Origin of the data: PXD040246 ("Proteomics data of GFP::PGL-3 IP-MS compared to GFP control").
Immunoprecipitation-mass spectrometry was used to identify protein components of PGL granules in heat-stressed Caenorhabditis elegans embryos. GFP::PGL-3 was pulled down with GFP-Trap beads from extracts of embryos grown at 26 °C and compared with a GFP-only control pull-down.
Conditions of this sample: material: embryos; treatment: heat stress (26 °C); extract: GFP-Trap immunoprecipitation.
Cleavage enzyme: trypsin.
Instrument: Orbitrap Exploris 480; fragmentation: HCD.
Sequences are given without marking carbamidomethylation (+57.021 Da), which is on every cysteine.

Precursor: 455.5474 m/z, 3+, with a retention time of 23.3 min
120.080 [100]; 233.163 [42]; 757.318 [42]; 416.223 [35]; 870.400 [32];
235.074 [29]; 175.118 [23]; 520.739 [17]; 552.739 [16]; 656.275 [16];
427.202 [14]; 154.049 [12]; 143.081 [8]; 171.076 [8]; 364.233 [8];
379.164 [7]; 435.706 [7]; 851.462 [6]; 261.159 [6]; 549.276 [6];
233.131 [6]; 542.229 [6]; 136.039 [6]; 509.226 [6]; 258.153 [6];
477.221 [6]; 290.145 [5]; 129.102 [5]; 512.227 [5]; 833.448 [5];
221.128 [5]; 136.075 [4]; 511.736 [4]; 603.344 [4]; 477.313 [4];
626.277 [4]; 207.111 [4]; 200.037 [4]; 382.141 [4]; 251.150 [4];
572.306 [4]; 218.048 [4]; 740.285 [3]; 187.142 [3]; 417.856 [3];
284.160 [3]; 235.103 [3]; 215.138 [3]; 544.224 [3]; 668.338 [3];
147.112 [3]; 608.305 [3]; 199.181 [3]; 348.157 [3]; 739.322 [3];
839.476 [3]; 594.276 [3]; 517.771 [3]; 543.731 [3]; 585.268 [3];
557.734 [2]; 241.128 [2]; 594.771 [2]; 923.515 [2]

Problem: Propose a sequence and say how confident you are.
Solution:
#1 LFSM[+15.9949]ITNDHDR | very high, 99%

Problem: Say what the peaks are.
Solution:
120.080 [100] immonium F; 233.163 [42] a2+; 757.318 [42] y6+; 416.223 [35] ?; 870.400 [32] y7+;
235.074 [29] int SM[+15.9949]; 175.118 [23] y1+; 520.739 [17] y9-CH4SO++; 552.739 [16] y9++; 656.275 [16] y5+;
427.202 [14] y3+; 154.049 [12] ?; 143.081 [8] ?; 171.076 [8] ?; 364.233 [8] ?;
379.164 [7] y6++; 435.706 [7] y7++; 851.462 [6] ?; 261.159 [6] b2+; 549.276 [6] ?;
233.131 [6] ?; 542.229 [6] y4+; 136.039 [6] ?; 509.226 [6] y8++; 258.153 [6] ?;
477.221 [6] b4-H2O+; 290.145 [5] y2+; 129.102 [5] ?; 512.227 [5] ?; 833.448 [5] ?;
221.128 [5] ?; 136.075 [4] ?; 511.736 [4] ?; 603.344 [4] ?; 477.313 [4] ?;
626.277 [4] y10++; 207.111 [4] ?; 200.037 [4] ?; 382.141 [4] int FSM[+15.9949]; 251.150 [4] ?;
572.306 [4] ?; 218.048 [4] ?; 740.285 [3] y6-NH3+; 187.142 [3] int IT-CO; 417.856 [3] ?;
284.160 [3] ?; 235.103 [3] ?; 215.138 [3] int IT; 544.224 [3] y9-NH3++; 668.338 [3] ?;
147.112 [3] ?; 608.305 [3] b5+; 199.181 [3] ?; 348.157 [3] int SM[+15.9949]I; 739.322 [3] y6-H2O+;
839.476 [3] ?; 594.276 [3] y10-CH4SO++; 517.771 [3] ?; 543.731 [3] y9-H2O++; 585.268 [3] ?;
557.734 [2] ?; 241.128 [2] ?; 594.771 [2] ?; 923.515 [2] ?

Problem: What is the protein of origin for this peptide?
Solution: Alpha-1,4 glucan phosphorylase (pygl-1, Q9N5U1), residues 34 to 44.